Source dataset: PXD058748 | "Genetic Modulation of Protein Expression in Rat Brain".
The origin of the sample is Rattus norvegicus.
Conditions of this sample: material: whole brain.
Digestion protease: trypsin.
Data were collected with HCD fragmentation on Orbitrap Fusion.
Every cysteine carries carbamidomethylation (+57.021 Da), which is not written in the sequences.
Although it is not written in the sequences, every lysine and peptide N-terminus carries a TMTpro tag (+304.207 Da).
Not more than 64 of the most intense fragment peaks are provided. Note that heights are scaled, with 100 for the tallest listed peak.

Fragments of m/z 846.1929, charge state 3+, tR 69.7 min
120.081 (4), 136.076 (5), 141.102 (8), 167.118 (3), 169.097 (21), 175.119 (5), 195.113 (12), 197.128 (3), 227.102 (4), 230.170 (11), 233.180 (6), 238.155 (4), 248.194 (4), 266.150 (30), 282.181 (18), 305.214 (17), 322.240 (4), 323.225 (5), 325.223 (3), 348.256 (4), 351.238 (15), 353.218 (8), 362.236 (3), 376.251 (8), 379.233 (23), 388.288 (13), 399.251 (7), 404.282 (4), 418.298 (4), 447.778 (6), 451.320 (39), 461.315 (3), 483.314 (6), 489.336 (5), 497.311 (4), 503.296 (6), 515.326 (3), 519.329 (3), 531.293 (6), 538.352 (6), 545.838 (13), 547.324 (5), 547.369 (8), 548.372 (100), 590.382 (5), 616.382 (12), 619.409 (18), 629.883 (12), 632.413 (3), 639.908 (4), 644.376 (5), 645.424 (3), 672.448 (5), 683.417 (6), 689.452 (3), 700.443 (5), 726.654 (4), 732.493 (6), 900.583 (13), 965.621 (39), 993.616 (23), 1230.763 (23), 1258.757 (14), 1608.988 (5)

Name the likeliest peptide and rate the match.
RAPAPPVPPAPPALPALAPK, 99%

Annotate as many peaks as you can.
451.320: y1, 548.372: y2, 619.409: y3, 732.493: y4, 900.583: y6, 639.908: y10^2+, 461.315: b1, 700.443: b4, 399.251: b5^2+, 447.778: b6^2+, 993.616: b7, 497.311: b7^2+, 545.838: b8^2+, 1258.757: b10, 629.883: b10^2+, 515.326: b2-NH3, 683.417: b4-NH3, 672.448: a4, 965.621: a7, 1230.763: a10, 141.102: internal AP-CO, 167.118: internal PP-CO, 169.097: internal AP, 195.113: internal PP, 197.128: internal PV, 266.150: internal PAP, 282.181: internal PAL, 353.218: internal ALPA, 379.233: internal PPAL, 531.293: internal PPAPPA, 547.324: internal PAPPAL, 305.214: intact tag